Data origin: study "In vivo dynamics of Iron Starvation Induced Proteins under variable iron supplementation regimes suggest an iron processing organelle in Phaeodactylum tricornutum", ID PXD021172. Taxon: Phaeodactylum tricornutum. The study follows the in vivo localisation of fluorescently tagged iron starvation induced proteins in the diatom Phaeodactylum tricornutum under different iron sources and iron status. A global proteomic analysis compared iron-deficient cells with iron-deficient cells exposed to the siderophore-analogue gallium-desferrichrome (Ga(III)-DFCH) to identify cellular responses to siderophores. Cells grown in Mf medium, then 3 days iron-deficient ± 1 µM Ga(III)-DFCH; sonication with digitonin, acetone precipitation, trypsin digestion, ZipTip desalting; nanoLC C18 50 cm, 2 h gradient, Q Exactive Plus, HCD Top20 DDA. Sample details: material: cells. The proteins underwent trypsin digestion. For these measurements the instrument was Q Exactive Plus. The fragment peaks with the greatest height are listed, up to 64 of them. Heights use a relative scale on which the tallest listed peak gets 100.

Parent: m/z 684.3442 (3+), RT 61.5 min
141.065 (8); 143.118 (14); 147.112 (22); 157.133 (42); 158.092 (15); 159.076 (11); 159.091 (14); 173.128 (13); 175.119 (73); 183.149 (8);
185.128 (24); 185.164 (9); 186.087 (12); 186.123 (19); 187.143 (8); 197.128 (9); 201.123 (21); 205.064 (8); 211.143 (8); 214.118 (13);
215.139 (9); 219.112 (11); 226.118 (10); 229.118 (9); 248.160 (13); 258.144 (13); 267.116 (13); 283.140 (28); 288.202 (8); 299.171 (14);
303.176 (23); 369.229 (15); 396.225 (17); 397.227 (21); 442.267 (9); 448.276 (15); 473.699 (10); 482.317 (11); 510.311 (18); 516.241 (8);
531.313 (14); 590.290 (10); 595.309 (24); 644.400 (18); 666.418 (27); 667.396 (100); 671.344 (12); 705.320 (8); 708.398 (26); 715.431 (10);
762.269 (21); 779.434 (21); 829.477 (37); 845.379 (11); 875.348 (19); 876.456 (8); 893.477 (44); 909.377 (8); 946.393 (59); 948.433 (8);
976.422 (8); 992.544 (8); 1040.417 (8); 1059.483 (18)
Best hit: ALKENDC(cam)DLVNAIM(ox)SLTK, 0.99
Modified residues: carbamidomethylation on C7 and oxidation on M14; Elemental formula: C85H147N23O31S2; Precursor error: +1.6 ppm; Explained intensity: 39%; Cleavages seen: 12 of 17; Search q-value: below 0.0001; Protein match: NAC-A/B domain-containing protein (PTTT1_LOCUS22603, A0A8J9TLS6); Taxon: Phaeodactylum tricornutum; Neutral mass: 2050.011 Da; Order taken from the database: A1-L2, K3-E4, N5-D6, C7-D8, S15-L16
Interpreted peaks:
141.065 (8) "unknown"; 143.118 (14) "unknown"; 147.112 (22) "y1"; 157.133 (42) "a2"; 158.092 (15) "unknown"; 159.076 (11) "unknown"; 159.091 (14) "unknown"; 173.128 (13) "unknown"; 175.119 (73) "unknown"; 183.149 (8) "unknown";
185.128 (24) "b2"; 185.164 (9) "unknown"; 186.087 (12) "unknown"; 186.123 (19) "unknown"; 187.143 (8) "unknown"; 197.128 (9) "unknown"; 201.123 (21) "unknown"; 205.064 (8) "unknown"; 211.143 (8) "unknown"; 214.118 (13) "unknown";
215.139 (9) "unknown"; 219.112 (11) "unknown"; 226.118 (10) "unknown"; 229.118 (9) "unknown"; 248.160 (13) "y2"; 258.144 (13) "unknown"; 267.116 (13) "unknown"; 283.140 (28) "unknown"; 288.202 (8) "unknown"; 299.171 (14) "internal NAI";
303.176 (23) "unknown"; 369.229 (15) "unknown"; 396.225 (17) "unknown"; 397.227 (21) "unknown"; 442.267 (9) "b4"; 448.276 (15) "y4"; 473.699 (10) "b8 2+"; 482.317 (11) "unknown"; 510.311 (18) "unknown"; 516.241 (8) "unknown";
531.313 (14) "y5-CH4SO"; 590.290 (10) "unknown"; 595.309 (24) "y5"; 644.400 (18) "y6-CH4SO"; 666.418 (27) "unknown"; 667.396 (100) "unknown"; 671.344 (12) "b6"; 705.320 (8) "unknown"; 708.398 (26) "y6"; 715.431 (10) "y7-CH4SO";
762.269 (21) "unknown"; 779.434 (21) "y7"; 829.477 (37) "y8-CH4SO"; 845.379 (11) "unknown"; 875.348 (19) "unknown"; 876.456 (8) "y8-NH3"; 893.477 (44) "y8"; 909.377 (8) "unknown"; 946.393 (59) "b8"; 948.433 (8) "unknown";
976.422 (8) "unknown"; 992.544 (8) "y9"; 1040.417 (8) "unknown"; 1059.483 (18) "b9"